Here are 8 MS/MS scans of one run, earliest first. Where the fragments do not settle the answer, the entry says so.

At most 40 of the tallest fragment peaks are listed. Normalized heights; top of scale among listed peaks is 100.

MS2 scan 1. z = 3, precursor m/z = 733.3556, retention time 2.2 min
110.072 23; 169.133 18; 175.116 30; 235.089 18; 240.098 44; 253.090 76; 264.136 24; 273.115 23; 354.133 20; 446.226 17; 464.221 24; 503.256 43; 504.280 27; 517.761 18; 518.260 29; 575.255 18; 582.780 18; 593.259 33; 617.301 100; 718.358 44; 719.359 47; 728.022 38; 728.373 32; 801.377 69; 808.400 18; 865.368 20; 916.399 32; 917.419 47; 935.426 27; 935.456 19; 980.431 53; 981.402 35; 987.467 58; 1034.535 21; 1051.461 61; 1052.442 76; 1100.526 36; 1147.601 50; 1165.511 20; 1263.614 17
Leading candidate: DHTKPVQQ(+0.98)VLADM(+15.99)TNGGVDR
Assignment confidence: weak, 45%
Lower-ranked matches: DHTKPVQ(+0.98)QVLADM(+15.99)TNGGVDR - weak, 40%
These differ only in where the modification sits.
Annotated peaks for the leading candidate:
| m/z | ion |
|---|---|
| 175.116 | y1 |
| 503.256 | y5 |
| 617.301 | y6 |
| 718.358 | y7 |
| 865.368 | y8 |
| 1051.461 | y10 |
| 582.780 | y11²⁺ |
| 1263.614 | y12 |
| 253.090 | b2 |
| 935.456 | b8 |
| 1034.535 | b9 |
| 517.761 | b9²⁺ |
| 1147.601 | b10 |
| 273.115 | y2-NH3 |
| 1100.526 | y11-CH4SO |
| 801.377 | y15-H2O²⁺ |
| 464.221 | b4-H2O |
| 110.072 | immonium H |

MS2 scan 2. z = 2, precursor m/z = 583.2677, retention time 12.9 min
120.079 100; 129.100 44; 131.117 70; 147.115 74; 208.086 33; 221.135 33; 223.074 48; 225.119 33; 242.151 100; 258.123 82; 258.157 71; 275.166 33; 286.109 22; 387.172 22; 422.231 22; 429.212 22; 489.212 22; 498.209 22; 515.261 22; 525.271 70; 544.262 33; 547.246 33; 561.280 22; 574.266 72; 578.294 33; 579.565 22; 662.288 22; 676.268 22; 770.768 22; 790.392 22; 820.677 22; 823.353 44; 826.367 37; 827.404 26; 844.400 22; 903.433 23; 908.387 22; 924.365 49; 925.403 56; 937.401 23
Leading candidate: LQTFS(+79.97)SFQK
Assignment confidence: weak, 55%
Lower-ranked matches: LQTFSS(+79.97)FQK - weak, 40%
These differ only in where the modification sits.
Annotated peaks for the leading candidate:
| m/z | ion |
|---|---|
| 147.115 | y1 |
| 275.166 | y2 |
| 422.231 | y3 |
| 676.268 | y5 |
| 823.353 | y6 |
| 242.151 | b2 |
| 578.294 | y5-H3PO4 |
| 574.266 | precursor-H2O²⁺ |
| 120.079 | immonium F |

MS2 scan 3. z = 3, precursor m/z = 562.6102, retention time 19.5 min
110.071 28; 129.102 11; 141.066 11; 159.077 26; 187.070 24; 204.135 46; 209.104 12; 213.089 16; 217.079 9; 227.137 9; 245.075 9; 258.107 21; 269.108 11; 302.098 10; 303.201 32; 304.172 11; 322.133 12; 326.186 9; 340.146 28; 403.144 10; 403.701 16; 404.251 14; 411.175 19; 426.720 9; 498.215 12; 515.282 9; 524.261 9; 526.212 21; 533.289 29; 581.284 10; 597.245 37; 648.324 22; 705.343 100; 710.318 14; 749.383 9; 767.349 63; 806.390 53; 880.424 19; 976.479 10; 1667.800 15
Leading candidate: DAAMHALGLTGDQ(+0.98)TVGK
Assignment confidence: very strong, 99%
Lower-ranked matches: none close
Matched intensity: 83%
Bonds covered: 13 of 16
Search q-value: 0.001
Annotated peaks:
| m/z | ion |
|---|---|
| 204.135 | y2 |
| 303.201 | y3 |
| 404.251 | y4 |
| 533.289 | y5 |
| 648.324 | y6 |
| 705.343 | y7 |
| 806.390 | y8 |
| 403.701 | y8²⁺ |
| 976.479 | y10 |
| 187.070 | b2 |
| 258.107 | b3 |
| 526.212 | b5 |
| 597.245 | b6 |
| 710.318 | b7 |
| 767.349 | b8 |
| 880.424 | b9 |
| 129.102 | y1-H2O |
| 515.282 | y5-H2O |
| 159.077 | a2 |
| 498.215 | a5 |
| 209.104 | int. HA |
| 217.079 | int. DQ(+0.98)-CO |
| 245.075 | int. DQ(+0.98) |
| 269.108 | int. MH |
| 302.098 | int. GDQ(+0.98) |
| 340.146 | int. AMH |
| 403.144 | int. TGDQ(+0.98) |
| 110.071 | immonium H |

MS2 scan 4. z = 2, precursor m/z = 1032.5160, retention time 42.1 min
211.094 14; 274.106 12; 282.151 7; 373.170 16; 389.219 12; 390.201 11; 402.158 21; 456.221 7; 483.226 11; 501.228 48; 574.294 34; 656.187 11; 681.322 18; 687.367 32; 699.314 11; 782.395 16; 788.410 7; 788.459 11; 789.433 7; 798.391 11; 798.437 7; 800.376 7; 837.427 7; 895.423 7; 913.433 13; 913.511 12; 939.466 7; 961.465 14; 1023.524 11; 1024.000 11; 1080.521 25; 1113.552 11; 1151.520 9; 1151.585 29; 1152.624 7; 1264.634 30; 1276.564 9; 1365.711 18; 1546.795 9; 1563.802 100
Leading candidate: VSGQ(+0.98)QPTTLAEYTLGQGANK
Assignment confidence: strong, 90%
Lower-ranked matches: none close
Matched intensity: 68%
Bonds covered: 11 of 19
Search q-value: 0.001
Annotated peaks:
| m/z | ion |
|---|---|
| 389.219 | y4 |
| 574.294 | y6 |
| 687.367 | y7 |
| 1080.521 | y10 |
| 1151.585 | y11 |
| 1264.634 | y12 |
| 1365.711 | y13 |
| 1563.802 | y15 |
| 782.395 | y15²⁺ |
| 939.466 | y18²⁺ |
| 373.170 | b4 |
| 501.228 | b5 |
| 800.376 | b8 |
| 1113.552 | b11 |
| 1546.795 | y15-NH3 |
| 837.427 | y16-H2O²⁺ |
| 483.226 | b5-H2O |
| 681.322 | b7-H2O |
| 1023.524 | precursor-H2O²⁺ |
| 1024.000 | precursor-NH3²⁺ |

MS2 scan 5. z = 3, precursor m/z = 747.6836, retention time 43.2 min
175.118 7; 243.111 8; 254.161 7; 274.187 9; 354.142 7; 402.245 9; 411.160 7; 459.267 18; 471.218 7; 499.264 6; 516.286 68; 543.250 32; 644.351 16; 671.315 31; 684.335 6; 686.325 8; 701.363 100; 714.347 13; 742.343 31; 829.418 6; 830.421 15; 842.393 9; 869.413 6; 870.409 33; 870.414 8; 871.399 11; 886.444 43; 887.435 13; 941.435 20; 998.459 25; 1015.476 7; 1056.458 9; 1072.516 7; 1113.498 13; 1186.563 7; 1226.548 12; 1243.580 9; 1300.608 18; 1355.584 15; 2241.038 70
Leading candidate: RPSSDQAQAGGGGGQ(+0.98)GQGQGGGAVR
Assignment confidence: strong, 95%
Lower-ranked matches: none close
Matched intensity: 87%
Bonds covered: 19 of 24
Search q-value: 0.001
Annotated peaks:
| m/z | ion |
|---|---|
| 175.118 | y1 |
| 274.187 | y2 |
| 402.245 | y4 |
| 459.267 | y5 |
| 516.286 | y6 |
| 644.351 | y7 |
| 701.363 | y8 |
| 829.418 | y9 |
| 886.444 | y10 |
| 1015.476 | y11 |
| 1072.516 | y12 |
| 1186.563 | y14 |
| 1243.580 | y15 |
| 1300.608 | y16 |
| 686.325 | y17²⁺ |
| 254.161 | b2 |
| 543.250 | b5 |
| 671.315 | b6 |
| 742.343 | b7 |
| 870.409 | b8 |
| 941.435 | b9 |
| 471.218 | b9²⁺ |
| 998.459 | b10 |
| 1226.548 | b14 |
| 1355.584 | b15 |
| 499.264 | y6-NH3 |
| 684.335 | y8-NH3 |
| 869.413 | y10-NH3 |
| 714.347 | a7 |
| 2241.038 | precursor |

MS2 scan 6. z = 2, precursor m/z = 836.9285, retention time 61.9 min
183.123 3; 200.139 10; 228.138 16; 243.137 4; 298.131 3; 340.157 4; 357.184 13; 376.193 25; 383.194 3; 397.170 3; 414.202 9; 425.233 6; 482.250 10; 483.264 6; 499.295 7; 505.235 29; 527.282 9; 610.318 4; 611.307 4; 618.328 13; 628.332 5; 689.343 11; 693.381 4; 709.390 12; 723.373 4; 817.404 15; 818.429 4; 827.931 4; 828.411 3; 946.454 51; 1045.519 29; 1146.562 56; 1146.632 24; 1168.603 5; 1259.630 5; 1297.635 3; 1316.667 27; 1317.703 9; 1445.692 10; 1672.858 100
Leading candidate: NLEGLTVQ(+0.98)QALESNR
Assignment confidence: strong, 95%
Lower-ranked matches: none close
Matched intensity: 80%
Bonds covered: 10 of 14
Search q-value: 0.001
Annotated peaks:
| m/z | ion |
|---|---|
| 376.193 | y3 |
| 505.235 | y4 |
| 618.328 | y5 |
| 817.404 | y7 |
| 946.454 | y8 |
| 1045.519 | y9 |
| 1146.562 | y10 |
| 1316.667 | y12 |
| 723.373 | y13²⁺ |
| 228.138 | b2 |
| 357.184 | b3 |
| 414.202 | b4 |
| 527.282 | b5 |
| 628.332 | b6 |
| 1168.603 | b11 |
| 340.157 | b3-NH3 |
| 397.170 | b4-NH3 |
| 610.318 | b6-H2O |
| 611.307 | b6-NH3 |
| 709.390 | b7-H2O |
| 200.139 | a2 |
| 827.931 | precursor-H2O²⁺ |
| 828.411 | precursor-NH3²⁺ |
| 1672.858 | precursor |

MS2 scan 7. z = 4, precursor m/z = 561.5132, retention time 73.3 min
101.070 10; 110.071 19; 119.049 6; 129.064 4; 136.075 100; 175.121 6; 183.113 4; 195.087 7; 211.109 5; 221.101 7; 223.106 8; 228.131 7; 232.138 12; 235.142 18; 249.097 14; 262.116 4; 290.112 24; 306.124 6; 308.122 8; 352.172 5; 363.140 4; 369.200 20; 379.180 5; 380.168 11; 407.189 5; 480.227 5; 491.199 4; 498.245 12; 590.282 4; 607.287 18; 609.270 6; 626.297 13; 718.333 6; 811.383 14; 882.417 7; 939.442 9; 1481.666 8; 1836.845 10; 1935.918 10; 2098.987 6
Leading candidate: GSYVQVQHGGQYGAGQQQ(+0.98)HGR
Assignment confidence: strong, 95%
Lower-ranked matches: none close
Matched intensity: 71%
Bonds covered: 12 of 20
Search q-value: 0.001
Annotated peaks:
| m/z | ion |
|---|---|
| 175.121 | y1 |
| 232.138 | y2 |
| 369.200 | y3 |
| 498.245 | y4 |
| 626.297 | y5 |
| 811.383 | y7 |
| 882.417 | y8 |
| 939.442 | y9 |
| 1481.666 | y14 |
| 1836.845 | y17 |
| 1935.918 | y18 |
| 2098.987 | y19 |
| 308.122 | b3 |
| 407.189 | b4 |
| 352.172 | y3-NH3 |
| 609.270 | y5-NH3 |
| 290.112 | b3-H2O |
| 195.087 | int. HG |
| 380.168 | int. QHGG |
| 101.070 | immonium Q |
| 110.071 | immonium H |
| 136.075 | immonium Y |

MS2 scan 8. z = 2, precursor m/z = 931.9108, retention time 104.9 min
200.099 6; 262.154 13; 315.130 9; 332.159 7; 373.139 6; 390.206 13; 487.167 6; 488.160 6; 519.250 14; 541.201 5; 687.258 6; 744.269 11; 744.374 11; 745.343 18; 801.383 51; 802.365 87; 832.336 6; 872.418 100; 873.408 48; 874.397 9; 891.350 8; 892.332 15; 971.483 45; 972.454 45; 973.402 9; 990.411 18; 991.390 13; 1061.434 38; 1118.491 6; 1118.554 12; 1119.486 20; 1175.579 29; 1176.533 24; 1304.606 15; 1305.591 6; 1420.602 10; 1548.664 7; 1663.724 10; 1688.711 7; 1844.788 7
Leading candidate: AQDQ(+0.98)DEGFVAGPEQQSR
Assignment confidence: strong, 85%
Lower-ranked matches: AQDQDEGFVAGPEQQSR via the M+1 peak - very weak, 15%
Deamidation and a 13C precursor both add about 1 Da.
Matched intensity: 47%
Bonds covered: 12 of 16
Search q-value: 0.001
Annotated peaks for the leading candidate:
| m/z | ion |
|---|---|
| 262.154 | y2 |
| 390.206 | y3 |
| 744.374 | y6 |
| 801.383 | y7 |
| 872.418 | y8 |
| 971.483 | y9 |
| 1118.554 | y10 |
| 1175.579 | y11 |
| 1304.606 | y12 |
| 1548.664 | y14 |
| 1663.724 | y15 |
| 315.130 | b3 |
| 892.332 | b8 |
| 991.390 | b9 |
| 1688.711 | b16 |
| 973.402 | b9-H2O |
| 488.160 | int. QDQ(+0.98)D |

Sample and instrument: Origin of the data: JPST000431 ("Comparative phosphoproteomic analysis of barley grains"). Conditions of this sample: organism: Hordeum vulgare; material: seed embryo; extract: phosphopeptide enrichment (HAMMOC). Digestion was done with trypsin. Instrument of acquisition: TripleTOF 5600.